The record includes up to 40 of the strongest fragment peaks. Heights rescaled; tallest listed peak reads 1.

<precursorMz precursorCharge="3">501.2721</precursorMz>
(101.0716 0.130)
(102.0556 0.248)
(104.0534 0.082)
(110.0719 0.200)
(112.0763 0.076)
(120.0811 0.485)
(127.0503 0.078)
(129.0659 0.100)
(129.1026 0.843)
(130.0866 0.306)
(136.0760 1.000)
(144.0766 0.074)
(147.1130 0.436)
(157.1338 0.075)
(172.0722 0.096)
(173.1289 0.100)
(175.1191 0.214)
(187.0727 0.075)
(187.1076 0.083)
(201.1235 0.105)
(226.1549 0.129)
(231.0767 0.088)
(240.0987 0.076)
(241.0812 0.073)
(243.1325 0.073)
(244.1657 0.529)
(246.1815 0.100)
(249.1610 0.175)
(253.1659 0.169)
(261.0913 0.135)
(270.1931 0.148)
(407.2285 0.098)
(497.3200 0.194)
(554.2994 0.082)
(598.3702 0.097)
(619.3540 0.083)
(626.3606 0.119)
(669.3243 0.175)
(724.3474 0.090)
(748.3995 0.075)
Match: LRVQEQEMELVK (prob. 99%)
Modifications: none
Calculated monoisotopic mass: 1500.7970 Da
Matched intensity: 43%
Backbone bonds with an ion: 7 of 11
From protein: Echinoderm microtubule-associated protein-like 3 (EML3, Q32P44)
Taxon: Homo sapiens
Precursor neutral mass: 1500.794 Da
What each peak is:
(101.0716 0.130) "Imm-Q"
(102.0556 0.248) "Imm-E"
(104.0534 0.082) "Imm-M"
(110.0719 0.200) "none"
(112.0763 0.076) "none"
(120.0811 0.485) "none"
(127.0503 0.078) "none"
(129.0659 0.100) "none"
(129.1026 0.843) "y1-H2O"
(130.0866 0.306) "y1-NH3"
(136.0760 1.000) "none"
(144.0766 0.074) "none"
(147.1130 0.436) "y1"
(157.1338 0.075) "none"
(172.0722 0.096) "none"
(173.1289 0.100) "none"
(175.1191 0.214) "none"
(187.0727 0.075) "none"
(187.1076 0.083) "none"
(201.1235 0.105) "none"
(226.1549 0.129) "none"
(231.0767 0.088) "none"
(240.0987 0.076) "none"
(241.0812 0.073) "none"
(243.1325 0.073) "none"
(244.1657 0.529) "none"
(246.1815 0.100) "y2"
(249.1610 0.175) "b4++"
(253.1659 0.169) "b2-NH3"
(261.0913 0.135) "none"
(270.1931 0.148) "b2"
(407.2285 0.098) "none"
(497.3200 0.194) "b4"
(554.2994 0.082) "none"
(598.3702 0.097) "a5"
(619.3540 0.083) "y5"
(626.3606 0.119) "b5"
(669.3243 0.175) "none"
(724.3474 0.090) "none"
(748.3995 0.075) "y6"

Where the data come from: Derived from Homo sapiens. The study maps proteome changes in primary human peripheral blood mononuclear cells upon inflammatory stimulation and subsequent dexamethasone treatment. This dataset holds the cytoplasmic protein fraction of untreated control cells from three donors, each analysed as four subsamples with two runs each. Conditions of this sample: material: peripheral blood mononuclear cells; treatment: untreated control; extract: cytoplasmic proteins; method: LC-MS/MS, Q Exactive. Digest: trypsin. Fragmentation technique: HCD.